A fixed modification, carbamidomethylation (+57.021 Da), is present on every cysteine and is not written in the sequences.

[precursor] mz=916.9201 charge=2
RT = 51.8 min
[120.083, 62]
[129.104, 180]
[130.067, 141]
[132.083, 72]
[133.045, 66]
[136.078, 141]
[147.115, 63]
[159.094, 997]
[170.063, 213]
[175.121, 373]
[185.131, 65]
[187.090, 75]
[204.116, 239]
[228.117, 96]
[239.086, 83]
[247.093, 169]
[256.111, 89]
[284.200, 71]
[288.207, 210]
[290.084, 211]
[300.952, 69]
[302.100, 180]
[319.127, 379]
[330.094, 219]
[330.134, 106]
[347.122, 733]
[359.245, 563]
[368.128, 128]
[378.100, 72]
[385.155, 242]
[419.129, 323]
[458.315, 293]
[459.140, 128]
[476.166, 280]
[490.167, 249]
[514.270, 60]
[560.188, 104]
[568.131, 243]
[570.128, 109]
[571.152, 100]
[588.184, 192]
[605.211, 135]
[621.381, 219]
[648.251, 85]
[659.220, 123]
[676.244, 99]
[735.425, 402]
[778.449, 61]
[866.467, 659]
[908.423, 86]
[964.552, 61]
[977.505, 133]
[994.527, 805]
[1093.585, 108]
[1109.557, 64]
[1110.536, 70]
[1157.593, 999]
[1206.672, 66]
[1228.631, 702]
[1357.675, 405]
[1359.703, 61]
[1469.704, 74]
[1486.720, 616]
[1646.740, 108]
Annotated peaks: {"y9": 1157.593, "imm(W)": 159.094, "y8": 994.527, "b2": 347.122, "y10": 1228.631, "y7": 866.467, "y12": 1486.720, "y3": 359.245, "y11": 1357.675, "y6": 735.425, "a2": 319.127, "y1": 175.121, "int(CEE)": 419.129, "y4": 458.315, "b3": 476.166, "int(CEEA)": 490.167, "y5": 621.381, "int(CE)": 290.084, "y2": 288.207, "imm(Y)": 136.078, "b4": 605.211, "y8-17": 977.505, "y13": 1646.740, "int(EEA)": 330.134, "b5": 676.244, "a5": 648.251, "y12-17": 1469.704, "int(VAL)": 284.200, "imm(C(cam))": 133.045, "int(AL)": 185.131}
Leading candidate: WCEEAYQMNYVALR [0.99]
Molecular formula: C81H117N21O24S2
Share of listed intensity explained: 72%
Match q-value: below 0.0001
From protein: UDP-glucose 4-epimerase (galE, A0AAW8RCQ2)
Precursor neutral mass: 1831.826 Da
Order not shown by the fragments: none

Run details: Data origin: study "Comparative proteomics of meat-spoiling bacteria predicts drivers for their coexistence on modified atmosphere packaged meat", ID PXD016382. The sample: material: bacterial cells; medium: meat simulation medium; time: exponential growth phase. The digestion used trypsin. Spectra were acquired by HCD fragmentation; the instrument was Q Exactive HF-X.